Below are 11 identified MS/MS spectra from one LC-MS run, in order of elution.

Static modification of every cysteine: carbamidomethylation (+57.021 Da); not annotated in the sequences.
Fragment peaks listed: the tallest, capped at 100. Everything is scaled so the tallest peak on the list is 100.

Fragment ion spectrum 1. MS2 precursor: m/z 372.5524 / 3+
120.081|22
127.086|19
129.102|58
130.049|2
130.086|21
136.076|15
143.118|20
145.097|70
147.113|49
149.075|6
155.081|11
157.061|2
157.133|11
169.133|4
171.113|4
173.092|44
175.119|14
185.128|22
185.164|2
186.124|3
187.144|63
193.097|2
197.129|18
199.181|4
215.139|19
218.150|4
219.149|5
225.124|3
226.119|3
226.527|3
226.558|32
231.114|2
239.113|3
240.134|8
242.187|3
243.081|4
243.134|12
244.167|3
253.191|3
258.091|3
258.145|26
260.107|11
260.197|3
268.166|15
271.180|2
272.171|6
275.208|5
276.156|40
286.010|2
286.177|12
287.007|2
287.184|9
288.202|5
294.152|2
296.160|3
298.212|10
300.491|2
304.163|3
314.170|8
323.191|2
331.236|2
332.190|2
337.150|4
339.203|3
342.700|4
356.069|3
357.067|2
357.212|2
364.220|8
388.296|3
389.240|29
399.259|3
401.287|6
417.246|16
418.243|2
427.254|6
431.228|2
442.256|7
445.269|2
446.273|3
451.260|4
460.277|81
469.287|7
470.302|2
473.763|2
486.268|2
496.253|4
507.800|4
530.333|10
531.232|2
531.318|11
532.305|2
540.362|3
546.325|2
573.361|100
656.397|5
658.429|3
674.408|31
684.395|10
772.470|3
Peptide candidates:
- TLENKIIER (0.90)
From protein: tRNA modification GTPase MnmE (mnmE, H9U9Y2); Position in protein: 420-428; Organism: Fervidobacterium pennivorans; Observed mass: 1114.635 Da
Fragment ions: 175.119 [y1] | 187.144 [a2] | 197.129 [b2-H2O] | 215.139 [b2] | 304.163 [y2] | 417.246 [y3] | 442.256 [y7-H2O²⁺] | 451.260 [y7²⁺] | 507.800 [y8²⁺] | 530.333 [y4] | 658.429 [y5] | 772.470 [y6]

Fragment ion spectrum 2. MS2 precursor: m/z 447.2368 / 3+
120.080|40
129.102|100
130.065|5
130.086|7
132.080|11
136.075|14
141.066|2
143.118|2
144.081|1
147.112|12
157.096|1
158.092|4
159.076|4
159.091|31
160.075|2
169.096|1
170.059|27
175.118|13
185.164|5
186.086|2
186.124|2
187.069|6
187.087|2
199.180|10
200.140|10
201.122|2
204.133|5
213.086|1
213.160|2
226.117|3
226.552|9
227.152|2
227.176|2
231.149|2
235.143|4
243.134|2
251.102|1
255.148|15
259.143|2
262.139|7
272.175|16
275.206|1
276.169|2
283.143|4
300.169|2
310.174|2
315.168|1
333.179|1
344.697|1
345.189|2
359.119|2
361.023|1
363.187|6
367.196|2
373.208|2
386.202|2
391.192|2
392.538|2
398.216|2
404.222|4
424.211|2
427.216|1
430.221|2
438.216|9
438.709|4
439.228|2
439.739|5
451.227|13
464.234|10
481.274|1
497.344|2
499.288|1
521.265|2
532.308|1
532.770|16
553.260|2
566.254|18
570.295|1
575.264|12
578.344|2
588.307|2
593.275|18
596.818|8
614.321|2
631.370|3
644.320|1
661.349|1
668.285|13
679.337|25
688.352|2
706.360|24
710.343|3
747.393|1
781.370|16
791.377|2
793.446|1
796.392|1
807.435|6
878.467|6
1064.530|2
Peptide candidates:
- FKGEAKLDFER (0.99)
From protein: Fructose-1,6-bisphosphate aldolase, class II (Ferpe_0489, H9UAT4); Position in protein: 189-199; Organism: Fervidobacterium pennivorans; Observed mass: 1338.689 Da
Fragment ions: 120.080 [immonium F] | 158.092 [y1-NH3] | 175.118 [y1] | 226.117 [y3²⁺] | 259.143 [b2-NH3] | 276.169 [b2] | 386.202 [internal KGEA] | 398.216 [y10³⁺] | 404.222 [y6²⁺] | 439.739 [y7²⁺] | 451.227 [y3] | 532.770 [y9²⁺] | 566.254 [y4] | 588.307 [y10-NH3²⁺] | 596.818 [y10²⁺] | 679.337 [y5] | 807.435 [y6] | 878.467 [y7] | 1064.530 [y9]
Likely co-fragmented peptide: WLETTDK, 2+, precursor 446.72. Ions: 147.112 [y1] | 262.139 [y2] | 300.169 [b2] | 363.187 [y3] | 464.234 [y4] | 593.275 [y5] | 706.360 [y6]

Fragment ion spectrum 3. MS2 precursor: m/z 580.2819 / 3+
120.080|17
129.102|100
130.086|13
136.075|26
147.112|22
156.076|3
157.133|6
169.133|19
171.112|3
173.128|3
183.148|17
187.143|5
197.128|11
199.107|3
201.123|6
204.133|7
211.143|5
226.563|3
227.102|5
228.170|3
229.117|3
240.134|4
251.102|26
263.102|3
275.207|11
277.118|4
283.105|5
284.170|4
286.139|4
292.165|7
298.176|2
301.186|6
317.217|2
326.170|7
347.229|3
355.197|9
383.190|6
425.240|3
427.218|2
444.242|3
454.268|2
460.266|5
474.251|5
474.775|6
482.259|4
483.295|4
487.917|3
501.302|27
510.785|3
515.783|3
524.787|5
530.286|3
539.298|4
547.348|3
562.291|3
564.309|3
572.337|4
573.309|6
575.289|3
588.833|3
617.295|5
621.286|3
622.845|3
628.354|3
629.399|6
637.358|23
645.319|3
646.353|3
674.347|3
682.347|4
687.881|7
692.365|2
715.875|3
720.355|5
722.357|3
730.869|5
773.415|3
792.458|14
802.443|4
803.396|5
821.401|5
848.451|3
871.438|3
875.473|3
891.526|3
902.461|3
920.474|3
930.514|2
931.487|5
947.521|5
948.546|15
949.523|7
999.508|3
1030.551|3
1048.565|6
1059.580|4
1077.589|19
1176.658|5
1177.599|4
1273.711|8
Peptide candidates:
- DYPIQNHTCLNVHK (0.90)
From protein: Uncharacterized protein (Ferpe_0597, H9UB34); Position in protein: 236-249; Organism: Fervidobacterium pennivorans; Observed mass: 1737.824 Da
Fragment ions: 129.102 [y1-H2O] | 130.086 [y1-NH3] | 136.075 [immonium Y] | 147.112 [y1] | 251.102 [a2] | 284.170 [y2] | 427.218 [y7-H2O²⁺] | 617.295 [b5] | 682.347 [y11²⁺] | 722.357 [y12-NH3²⁺] | 730.869 [y12²⁺] | 803.396 [y13-H2O²⁺] | 871.438 [y7]

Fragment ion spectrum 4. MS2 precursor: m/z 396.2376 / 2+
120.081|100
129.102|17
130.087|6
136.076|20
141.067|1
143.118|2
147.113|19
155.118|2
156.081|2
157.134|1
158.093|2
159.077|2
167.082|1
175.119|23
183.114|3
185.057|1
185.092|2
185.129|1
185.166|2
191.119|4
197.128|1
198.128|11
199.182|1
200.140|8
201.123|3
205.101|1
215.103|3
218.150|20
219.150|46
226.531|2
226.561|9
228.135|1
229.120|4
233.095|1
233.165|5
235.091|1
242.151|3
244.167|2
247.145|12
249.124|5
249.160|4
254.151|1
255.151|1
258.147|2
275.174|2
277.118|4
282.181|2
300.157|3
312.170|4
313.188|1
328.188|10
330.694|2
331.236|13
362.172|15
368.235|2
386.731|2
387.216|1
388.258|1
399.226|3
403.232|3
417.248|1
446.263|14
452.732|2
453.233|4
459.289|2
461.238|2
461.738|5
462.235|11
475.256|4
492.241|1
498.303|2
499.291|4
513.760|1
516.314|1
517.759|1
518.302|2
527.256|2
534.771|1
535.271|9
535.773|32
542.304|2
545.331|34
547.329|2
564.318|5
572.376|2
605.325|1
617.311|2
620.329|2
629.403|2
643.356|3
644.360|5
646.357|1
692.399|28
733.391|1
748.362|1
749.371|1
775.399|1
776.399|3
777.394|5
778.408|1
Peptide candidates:
- VFVDLAK (0.99)
From protein: Electron transfer flavoprotein, alpha subunit (Ferpe_0710, H9UBE0); Position in protein: 81-87; Organism: Fervidobacterium pennivorans; Observed mass: 790.461 Da
Fragment ions: 120.081 [immonium F] | 129.102 [y1-H2O] | 130.087 [y1-NH3] | 147.113 [y1] | 157.134 [internal LA-CO] | 185.129 [internal LA] | 200.140 [y2-H2O] | 201.123 [y2-NH3] | 215.103 [internal VD] | 218.150 [y2] | 219.150 [a2] | 229.120 [internal DL] | 247.145 [b2] | 300.157 [internal DLA] | 328.188 [internal VDL] | 331.236 [y3] | 362.172 [internal FVD] | 399.226 [internal VDLA] | 446.263 [y4] | 461.238 [b4] | 475.256 [internal FVDL] | 545.331 [y5] | 692.399 [y6]

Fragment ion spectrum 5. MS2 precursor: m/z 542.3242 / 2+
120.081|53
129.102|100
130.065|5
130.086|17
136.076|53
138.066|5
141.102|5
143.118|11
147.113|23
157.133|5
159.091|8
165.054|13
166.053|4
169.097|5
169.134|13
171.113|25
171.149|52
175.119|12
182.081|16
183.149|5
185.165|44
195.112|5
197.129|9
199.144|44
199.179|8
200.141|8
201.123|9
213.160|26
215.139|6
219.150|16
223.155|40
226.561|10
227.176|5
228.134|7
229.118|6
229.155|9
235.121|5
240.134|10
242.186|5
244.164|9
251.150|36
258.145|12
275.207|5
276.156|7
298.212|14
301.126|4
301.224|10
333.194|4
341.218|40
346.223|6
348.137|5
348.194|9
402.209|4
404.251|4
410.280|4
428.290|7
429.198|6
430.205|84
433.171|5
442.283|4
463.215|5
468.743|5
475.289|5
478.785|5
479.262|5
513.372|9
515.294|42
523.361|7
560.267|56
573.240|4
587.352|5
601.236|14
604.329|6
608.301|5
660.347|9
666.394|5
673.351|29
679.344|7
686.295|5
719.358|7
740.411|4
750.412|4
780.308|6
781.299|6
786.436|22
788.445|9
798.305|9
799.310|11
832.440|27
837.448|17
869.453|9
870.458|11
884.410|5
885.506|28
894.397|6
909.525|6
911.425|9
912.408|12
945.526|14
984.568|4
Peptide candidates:
- VVVILPDGGSK (0.99)
From protein: Cysteine synthase (Ferpe_0707, H9UBD7); Position in protein: 285-295; Organism: Fervidobacterium pennivorans; Observed mass: 1082.634 Da
Fragment ions: 129.102 [y1-H2O] | 130.086 [y1-NH3] | 147.113 [y1] | 171.149 [a2] | 199.144 [b2] | 298.212 [b3] | 463.215 [y5] | 560.267 [y6] | 673.351 [y7] | 786.436 [y8] | 885.506 [y9] | 984.568 [y10]

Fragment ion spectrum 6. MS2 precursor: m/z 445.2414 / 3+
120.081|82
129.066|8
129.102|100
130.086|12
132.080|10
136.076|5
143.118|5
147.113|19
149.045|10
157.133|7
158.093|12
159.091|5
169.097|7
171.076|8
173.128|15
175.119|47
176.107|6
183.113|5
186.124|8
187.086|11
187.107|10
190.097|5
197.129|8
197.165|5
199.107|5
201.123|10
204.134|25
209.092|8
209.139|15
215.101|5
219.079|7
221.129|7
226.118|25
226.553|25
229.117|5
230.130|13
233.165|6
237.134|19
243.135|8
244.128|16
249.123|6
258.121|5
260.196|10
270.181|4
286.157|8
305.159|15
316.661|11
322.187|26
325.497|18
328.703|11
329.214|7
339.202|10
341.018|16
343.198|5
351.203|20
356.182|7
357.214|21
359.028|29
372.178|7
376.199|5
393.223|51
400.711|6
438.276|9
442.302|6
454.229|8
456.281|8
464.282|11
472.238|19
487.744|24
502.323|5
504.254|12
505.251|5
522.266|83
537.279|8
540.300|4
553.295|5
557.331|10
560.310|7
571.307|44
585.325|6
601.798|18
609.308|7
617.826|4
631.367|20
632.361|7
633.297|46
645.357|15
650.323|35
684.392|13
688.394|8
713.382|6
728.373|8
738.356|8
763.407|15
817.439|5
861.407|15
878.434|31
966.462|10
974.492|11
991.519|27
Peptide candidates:
- VDKLDIQEAFR (0.99)
From protein: DnaJ-like protein (Ferpe_0977, H9UC44); Position in protein: 118-128; Organism: Fervidobacterium pennivorans; Observed mass: 1332.702 Da
Fragment ions: 120.081 [immonium F] | 158.093 [y1-NH3] | 175.119 [y1] | 187.107 [a2] | 201.123 [internal LD-CO] | 215.101 [b2] | 229.117 [internal LD] | 244.128 [internal DK] | 286.157 [b5²⁺] | 305.159 [y2-NH3] | 316.661 [y5-H2O²⁺] | 322.187 [y2] | 343.198 [b3] | 357.214 [internal DKL] | 376.199 [y3-NH3] | 393.223 [y3] | 456.281 [b4] | 472.238 [internal DKLD] | 504.254 [y4-H2O] | 522.266 [y4] | 553.295 [b5-H2O] | 560.310 [y9²⁺] | 571.307 [b5] | 609.308 [y10-NH3²⁺] | 617.826 [y10²⁺] | 633.297 [y5-NH3] | 650.323 [y5] | 684.392 [b6] | 763.407 [y6] | 861.407 [y7-NH3] | 878.434 [y7] | 974.492 [y8-NH3] | 991.519 [y8]

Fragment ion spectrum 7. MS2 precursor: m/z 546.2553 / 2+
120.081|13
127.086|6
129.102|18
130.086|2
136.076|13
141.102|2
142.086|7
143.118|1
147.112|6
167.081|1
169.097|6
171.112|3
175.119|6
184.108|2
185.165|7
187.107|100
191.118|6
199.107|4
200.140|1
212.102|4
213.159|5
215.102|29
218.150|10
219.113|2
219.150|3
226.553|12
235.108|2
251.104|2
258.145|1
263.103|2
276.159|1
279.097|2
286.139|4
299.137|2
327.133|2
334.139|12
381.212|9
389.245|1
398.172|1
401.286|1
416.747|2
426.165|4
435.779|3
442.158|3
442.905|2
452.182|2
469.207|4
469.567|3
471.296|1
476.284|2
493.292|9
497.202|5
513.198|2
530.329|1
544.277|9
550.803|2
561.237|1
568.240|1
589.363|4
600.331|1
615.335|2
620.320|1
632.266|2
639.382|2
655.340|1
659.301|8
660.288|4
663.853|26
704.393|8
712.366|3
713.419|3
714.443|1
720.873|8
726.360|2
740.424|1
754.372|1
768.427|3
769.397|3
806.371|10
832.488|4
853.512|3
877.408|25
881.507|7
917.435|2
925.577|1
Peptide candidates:
- DVAFDYYAK (0.99)
From protein: PpiC domain-containing protein (Ferpe_1476, H9UDF2); Position in protein: 440-448; Organism: Fervidobacterium pennivorans; Observed mass: 1090.496 Da
Fragment ions: 120.081 [immonium F] | 129.102 [y1-H2O] | 130.086 [y1-NH3] | 136.076 [immonium Y] | 143.118 [internal VA-CO] | 147.112 [y1] | 171.112 [internal VA] | 187.107 [a2] | 191.118 [internal AF-CO] | 200.140 [y2-H2O] | 215.102 [b2] | 218.150 [y2] | 219.113 [internal AF] | 235.108 [internal YA] | 251.104 [internal DY-CO] | 258.145 [a3] | 263.103 [internal FD] | 279.097 [internal DY] | 286.139 [b3] | 299.137 [internal YY-CO] | 327.133 [internal YY] | 334.139 [internal AFD] | 381.212 [y3] | 398.172 [internal YYA] | 426.165 [internal FDY] | 442.158 [internal DYY] | 497.202 [internal AFDY] | 513.198 [internal DYYA] | 544.277 [y4] | 659.301 [y5] | 806.371 [y6] | 877.408 [y7]

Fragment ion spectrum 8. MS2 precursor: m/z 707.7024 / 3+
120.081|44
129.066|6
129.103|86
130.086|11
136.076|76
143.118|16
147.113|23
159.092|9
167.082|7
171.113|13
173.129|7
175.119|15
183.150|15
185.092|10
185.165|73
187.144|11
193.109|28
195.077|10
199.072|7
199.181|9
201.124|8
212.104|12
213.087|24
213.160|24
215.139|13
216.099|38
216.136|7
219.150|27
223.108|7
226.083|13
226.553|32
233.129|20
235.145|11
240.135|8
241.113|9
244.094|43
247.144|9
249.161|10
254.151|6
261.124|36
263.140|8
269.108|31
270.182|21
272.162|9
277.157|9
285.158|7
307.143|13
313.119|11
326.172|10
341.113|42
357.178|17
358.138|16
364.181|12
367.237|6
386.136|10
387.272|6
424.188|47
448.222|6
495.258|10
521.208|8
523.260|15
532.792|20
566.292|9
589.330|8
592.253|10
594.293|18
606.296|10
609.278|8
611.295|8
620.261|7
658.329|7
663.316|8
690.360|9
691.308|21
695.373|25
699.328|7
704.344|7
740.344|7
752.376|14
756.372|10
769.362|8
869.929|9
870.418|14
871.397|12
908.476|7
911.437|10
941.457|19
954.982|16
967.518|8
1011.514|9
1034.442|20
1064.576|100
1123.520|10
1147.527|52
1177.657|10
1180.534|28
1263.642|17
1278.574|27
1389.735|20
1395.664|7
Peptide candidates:
- VIGLTIESKGPDAAYGELCK (0.99)
From protein: Type III secretion system ATPase, FliI/YscN (Ferpe_0492, H9UAT7); Position in protein: 39-58; Organism: Fervidobacterium pennivorans; Observed mass: 2120.085 Da
Fragment ions: 129.103 [y1-H2O] | 130.086 [y1-NH3] | 136.076 [immonium Y] | 147.113 [y1] | 185.165 [a2] | 213.160 [b2] | 270.182 [b3] | 307.143 [y2] | 606.296 [y5] | 769.362 [y6] | 869.929 [y16²⁺] | 911.437 [y8] | 954.982 [y18²⁺] | 1011.514 [y19²⁺] | 1123.520 [y10] | 1180.534 [y11] | 1395.664 [y13]
Likely co-fragmented peptide: HMLYMEWYSR, 2+, precursor 708.32. Ions: 175.119 [y1] | 269.108 [b2] | 611.295 [y4] | 740.344 [y5] | 1034.442 [y7] | 1147.527 [y8] | 1278.574 [y9]

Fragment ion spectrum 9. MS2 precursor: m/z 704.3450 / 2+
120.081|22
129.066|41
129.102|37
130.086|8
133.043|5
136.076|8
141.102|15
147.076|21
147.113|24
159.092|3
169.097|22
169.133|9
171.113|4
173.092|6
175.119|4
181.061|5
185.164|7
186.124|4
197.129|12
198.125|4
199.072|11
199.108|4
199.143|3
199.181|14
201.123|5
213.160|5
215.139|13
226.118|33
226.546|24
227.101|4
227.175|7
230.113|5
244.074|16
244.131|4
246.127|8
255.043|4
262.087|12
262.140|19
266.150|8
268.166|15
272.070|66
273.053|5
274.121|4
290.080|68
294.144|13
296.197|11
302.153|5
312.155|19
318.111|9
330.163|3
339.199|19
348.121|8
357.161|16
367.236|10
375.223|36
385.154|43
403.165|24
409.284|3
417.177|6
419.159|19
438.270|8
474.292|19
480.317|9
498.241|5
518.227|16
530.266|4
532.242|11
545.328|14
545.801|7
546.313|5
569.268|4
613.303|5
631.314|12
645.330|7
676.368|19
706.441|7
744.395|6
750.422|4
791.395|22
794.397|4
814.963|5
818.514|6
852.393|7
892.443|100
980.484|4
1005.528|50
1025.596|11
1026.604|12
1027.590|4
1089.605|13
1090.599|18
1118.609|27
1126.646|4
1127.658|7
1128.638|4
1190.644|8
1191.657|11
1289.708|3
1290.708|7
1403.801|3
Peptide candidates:
- ECLITDMAVLDK (0.99)
From protein: Carbamate kinase (Ferpe_2062, H9UF15); Position in protein: 288-299; Organism: Fervidobacterium pennivorans; Observed mass: 1406.675 Da
Fragment ions: 129.102 [y1-H2O] | 130.086 [y1-NH3] | 133.043 [immonium C(cam)] | 147.113 [y1] | 171.113 [internal AV] | 185.164 [internal VL-CO] | 197.129 [internal IT-H2O] | 199.181 [internal LI-CO] | 213.160 [internal VL] | 215.139 [internal IT] | 227.175 [internal LI] | 244.131 [y2-H2O] | 246.127 [internal CL-CO] | 262.087 [a2] | 262.140 [y2] | 272.070 [b2-H2O] | 274.121 [internal CL] | 290.080 [b2] | 302.153 [internal MAV] | 312.155 [internal ITD-H2O] | 318.111 [internal DMA] | 330.163 [internal ITD] | 348.121 [internal TDM] | 375.223 [y3] | 385.154 [b3-H2O] | 403.165 [b3] | 417.177 [internal DMAV] | 419.159 [internal TDMA] | 474.292 [y4] | 498.241 [b4-H2O] | 545.328 [y5] | 631.314 [y11-NH3²⁺] | 676.368 [y6] | 791.395 [y7] | 892.443 [y8] | 1005.528 [y9] | 1118.609 [y10]
Likely co-fragmented peptide: APVVLPQIVTPELTNM[Oxidation]LKK, 3+, precursor 703.08. Ions: 169.097 [b2] | 268.166 [b3] | 367.236 [b4] | 480.317 [b5] | 750.422 [y6] | 818.514 [b8] | 1190.644 [y10] | 1289.708 [y11]

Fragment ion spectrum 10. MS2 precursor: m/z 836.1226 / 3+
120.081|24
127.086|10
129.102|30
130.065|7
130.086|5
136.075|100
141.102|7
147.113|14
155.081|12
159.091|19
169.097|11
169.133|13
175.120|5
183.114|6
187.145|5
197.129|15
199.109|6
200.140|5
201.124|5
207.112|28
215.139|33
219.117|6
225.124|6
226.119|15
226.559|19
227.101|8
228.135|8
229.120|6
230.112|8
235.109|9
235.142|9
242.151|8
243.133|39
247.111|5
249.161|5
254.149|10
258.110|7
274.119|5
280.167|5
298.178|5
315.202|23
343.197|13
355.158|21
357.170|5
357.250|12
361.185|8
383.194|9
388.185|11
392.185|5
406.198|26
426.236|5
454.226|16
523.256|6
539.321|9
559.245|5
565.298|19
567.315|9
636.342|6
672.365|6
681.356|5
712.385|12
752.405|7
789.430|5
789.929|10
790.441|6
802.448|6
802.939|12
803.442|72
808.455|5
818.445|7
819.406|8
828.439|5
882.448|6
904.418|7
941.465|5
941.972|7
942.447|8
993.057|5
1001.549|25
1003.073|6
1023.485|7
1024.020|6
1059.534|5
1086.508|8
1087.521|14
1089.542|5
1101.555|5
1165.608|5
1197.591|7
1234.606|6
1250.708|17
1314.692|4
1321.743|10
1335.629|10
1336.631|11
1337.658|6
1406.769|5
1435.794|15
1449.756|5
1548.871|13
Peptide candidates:
- ELYVPEQVLNAGTTQYQLALKK (0.90)
From protein: Protein translocase subunit SecD (secD, H9UE72); Position in protein: 218-239; Organism: Fervidobacterium pennivorans; Observed mass: 2505.346 Da
Fragment ions: 129.102 [y1-H2O] | 130.086 [y1-NH3] | 136.075 [immonium Y] | 147.113 [y1] | 215.139 [a2] | 225.124 [b2-H2O] | 230.112 [internal AGT] | 243.133 [b2] | 355.158 [internal PEQ] | 388.185 [b3-H2O] | 406.198 [b3] | 454.226 [internal VPEQ] | 567.315 [internal PEQVL] | 681.356 [internal PEQVLN] | 941.465 [b8-NH3] | 1001.549 [y18²⁺] | 1250.708 [y11] | 1321.743 [y12] | 1435.794 [y13] | 1548.871 [y14]

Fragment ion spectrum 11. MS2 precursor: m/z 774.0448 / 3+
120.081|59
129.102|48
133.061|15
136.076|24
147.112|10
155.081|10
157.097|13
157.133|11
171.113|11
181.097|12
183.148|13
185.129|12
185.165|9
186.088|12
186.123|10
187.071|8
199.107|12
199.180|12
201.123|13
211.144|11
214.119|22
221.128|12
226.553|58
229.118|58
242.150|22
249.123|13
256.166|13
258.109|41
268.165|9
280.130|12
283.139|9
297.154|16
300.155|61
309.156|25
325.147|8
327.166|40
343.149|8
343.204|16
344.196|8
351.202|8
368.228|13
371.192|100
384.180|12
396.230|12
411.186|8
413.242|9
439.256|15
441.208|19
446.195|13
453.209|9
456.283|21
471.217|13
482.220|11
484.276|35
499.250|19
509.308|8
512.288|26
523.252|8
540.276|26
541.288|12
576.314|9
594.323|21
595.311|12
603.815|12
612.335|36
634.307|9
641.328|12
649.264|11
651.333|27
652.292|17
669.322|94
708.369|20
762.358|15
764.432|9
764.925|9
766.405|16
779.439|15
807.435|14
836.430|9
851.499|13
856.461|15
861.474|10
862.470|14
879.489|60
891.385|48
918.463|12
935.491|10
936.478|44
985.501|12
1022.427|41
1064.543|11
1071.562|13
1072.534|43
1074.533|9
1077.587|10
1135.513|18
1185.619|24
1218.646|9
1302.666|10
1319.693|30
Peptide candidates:
- M[Oxidation]RESELEMLLSEYSSIMKK (0.90)
From protein: Diguanylate cyclase (GGDEF) domain-containing protein (Ferpe_0074, H9U9P3); Position in protein: 33-51; Organism: Fervidobacterium pennivorans; Observed mass: 2319.113 Da
Fragment ions: 129.102 [y1-H2O] | 136.076 [immonium Y] | 147.112 [y1] | 446.195 [b7²⁺] | 649.264 [b5] | 836.430 [y14²⁺] | 856.461 [y7] | 891.385 [b7] | 985.501 [y8] | 1022.427 [b8] | 1072.534 [y9] | 1135.513 [b9] | 1185.619 [y10]

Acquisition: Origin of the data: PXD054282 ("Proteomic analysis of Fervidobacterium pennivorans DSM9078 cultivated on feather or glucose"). Source species: Fervidobacterium pennivorans DSM 9078. Recorded for this sample: strain: DSM 9078; genome: CP003260. Cleavage enzyme: trypsin. MS/MS acquired on Orbitrap Exploris 480.